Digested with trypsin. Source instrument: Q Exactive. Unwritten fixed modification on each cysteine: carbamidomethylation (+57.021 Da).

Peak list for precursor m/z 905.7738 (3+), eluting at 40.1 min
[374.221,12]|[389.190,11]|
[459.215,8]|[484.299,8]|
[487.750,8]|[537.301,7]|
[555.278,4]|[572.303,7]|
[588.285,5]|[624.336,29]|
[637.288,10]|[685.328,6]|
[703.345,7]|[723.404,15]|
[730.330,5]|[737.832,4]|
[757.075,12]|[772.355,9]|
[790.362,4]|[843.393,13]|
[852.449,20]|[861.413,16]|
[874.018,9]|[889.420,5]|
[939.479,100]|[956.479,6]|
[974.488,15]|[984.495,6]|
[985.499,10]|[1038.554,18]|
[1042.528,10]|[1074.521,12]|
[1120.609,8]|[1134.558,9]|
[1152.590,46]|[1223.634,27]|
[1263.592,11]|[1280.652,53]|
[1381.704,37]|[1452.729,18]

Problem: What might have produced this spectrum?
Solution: ISSVNAMSALCEATGANVSEVSYAVGK
Posterior probability: 0.99

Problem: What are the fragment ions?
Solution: 537.301 (y5), 555.278 (b6-NH3), 572.303 (b6), 624.336 (y6), 685.328 (b7-H2O), 703.345 (b7), 723.404 (y7), 772.355 (b8-H2O), 843.393 (b9-H2O), 852.449 (y8), 861.413 (b9), 939.479 (y9), 956.479 (b10-H2O), 974.488 (b10), 1038.554 (y10), 1152.590 (y11), 1223.634 (y12), 1263.592 (b12), 1280.652 (y13), 1381.704 (y14), 1452.729 (y15)

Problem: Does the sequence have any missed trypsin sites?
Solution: No missed sites.

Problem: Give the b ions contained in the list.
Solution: b6, b7, b9, b10 and b12.

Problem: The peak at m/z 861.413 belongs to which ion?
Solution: The peak at m/z 861.413 belongs to b9, i.e. the first 9 residues (ISSVNAMSA), charge 1+.

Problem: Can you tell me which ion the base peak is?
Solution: That peak, m/z 939.479, is y9: the last 9 residues (SEVSYAVGK), charge 1+.